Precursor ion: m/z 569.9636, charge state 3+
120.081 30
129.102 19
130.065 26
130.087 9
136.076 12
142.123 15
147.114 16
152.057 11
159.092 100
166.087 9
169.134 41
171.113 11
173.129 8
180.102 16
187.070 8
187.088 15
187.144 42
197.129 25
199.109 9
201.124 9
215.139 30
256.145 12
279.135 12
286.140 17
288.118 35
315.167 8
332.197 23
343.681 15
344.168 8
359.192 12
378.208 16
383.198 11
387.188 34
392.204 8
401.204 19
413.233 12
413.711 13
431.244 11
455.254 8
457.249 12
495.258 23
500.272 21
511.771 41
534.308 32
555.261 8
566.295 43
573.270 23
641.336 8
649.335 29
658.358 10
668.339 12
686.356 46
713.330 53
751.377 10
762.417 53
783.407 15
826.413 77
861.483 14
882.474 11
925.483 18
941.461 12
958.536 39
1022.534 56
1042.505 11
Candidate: ITGEVWPVLM[+15.9949]AYGQK
Estimated confidence: 99%
Lower-ranked matches: nothing close
PTMs: oxidation on M10
Chemical formula: C79H122N18O22S
Calculated monoisotopic mass: 1706.8702 Da
Matched intensity: 70%
Protein's organism: Aspergillus oryzae
Order not shown by the fragments: I1-T2, G3-E4, G13-Q14
Labelled peaks: immonium W at 159.092, y7 at 826.413, y9 at 1022.534, y7-CH4SO at 762.417, y6 at 713.330, b6 at 686.356, y5 at 566.295, a2 at 187.144, y9++ at 511.771, y9-CH4SO at 958.536, TGE internal at 288.118, TGEV internal at 387.188, b2 at 215.139, y6-CH4SO at 649.335, b2-H2O at 197.129, y4 at 495.258, y3 at 332.197, b5 at 500.272, y1-H2O at 129.102, b4 at 401.204, y8 at 925.483, GEV internal at 286.140, y1 at 147.114, b7 at 783.407, y8-CH4SO at 861.483, y7++ at 413.711, b6-H2O at 668.339, PVLM[+15.9949] internal at 457.249, immonium Y at 136.076, b4-H2O at 383.198, b8 at 882.474, a6 at 658.358, y1-NH3 at 130.087, y3-NH3 at 315.167, GE internal at 187.070

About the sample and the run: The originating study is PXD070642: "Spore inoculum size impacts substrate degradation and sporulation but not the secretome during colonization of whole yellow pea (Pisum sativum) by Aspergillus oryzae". Species in the dataset: Lathyrus oleraceus and Aspergillus oryzae RIB40. The sample: material: aqueous extract of colonized pea; time: 7 days; medium: whole yellow pea (solid-state fermentation). Digested with trypsin. Acquisition was done on Orbitrap Exploris 480.